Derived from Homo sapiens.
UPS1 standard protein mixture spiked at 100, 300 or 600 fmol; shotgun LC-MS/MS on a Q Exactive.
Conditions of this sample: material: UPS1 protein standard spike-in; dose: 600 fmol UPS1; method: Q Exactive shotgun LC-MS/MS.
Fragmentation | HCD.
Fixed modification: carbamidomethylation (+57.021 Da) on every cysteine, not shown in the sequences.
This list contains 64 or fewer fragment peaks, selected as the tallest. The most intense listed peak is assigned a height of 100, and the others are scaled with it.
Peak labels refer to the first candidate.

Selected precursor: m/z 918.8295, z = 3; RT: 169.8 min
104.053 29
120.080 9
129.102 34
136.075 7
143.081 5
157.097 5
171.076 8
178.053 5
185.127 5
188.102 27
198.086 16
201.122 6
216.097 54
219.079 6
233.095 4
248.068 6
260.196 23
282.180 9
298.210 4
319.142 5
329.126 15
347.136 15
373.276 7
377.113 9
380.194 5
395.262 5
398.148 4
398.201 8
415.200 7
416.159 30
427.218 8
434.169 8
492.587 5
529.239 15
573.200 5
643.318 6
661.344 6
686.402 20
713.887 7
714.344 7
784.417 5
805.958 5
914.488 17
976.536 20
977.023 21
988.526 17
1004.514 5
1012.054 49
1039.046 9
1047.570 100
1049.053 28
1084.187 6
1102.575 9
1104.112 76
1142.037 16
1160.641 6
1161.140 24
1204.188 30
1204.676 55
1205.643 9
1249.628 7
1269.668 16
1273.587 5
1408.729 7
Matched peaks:
* 104.053 = immonium M
* 143.081 = internal-AA
* 185.127 = internal-LA
* 188.102 = a2
* 198.086 = b2-18
* 201.122 = internal-SL
* 216.097 = b2
* 219.079 = internal-MS
* 233.095 = internal-TM
* 260.196 = y2
* 298.210 = internal-LLA
* 319.142 = a3
* 329.126 = b3-18
* 347.136 = b3
* 373.276 = y3
* 416.159 = b4-18
* 427.218 = internal-PSEL
* 434.169 = b4
* 529.239 = b5-18
* 643.318 = b6-17
* 686.402 = y6
* 713.887 = y13^2
* 714.344 = b7-17
* 784.417 = b8-18
* 805.958 = y15^2
* 914.488 = y8
* 976.536 = y18^2
* 1012.054 = y19^2
* 1039.046 = y20-17^2
* 1047.570 = y20^2
* 1104.112 = y21^2
* 1160.641 = y22^2
* 1161.140 = y22^2 isotope
* 1204.188 = y23^2
* 1269.668 = y24^2
Proposed peptide: NTMSLLAANNLLAGLRGEPMPSELKL at M+1, fairly confident
Mods: none; Theoretical neutral mass: 2752.4616 Da; Bond coverage: 13 of 25; Protein: Glyoxylate reductase/hydroxypyruvate reductase (GRHPR, Q9UBQ7); Residues: 303-328; Measured neutral mass: 2753.467 Da (M+1 peak); Order taken from the database: N1-T2, N9-L11, L12-A13, G14-E18, P19-M20, P21-E23, K25-L26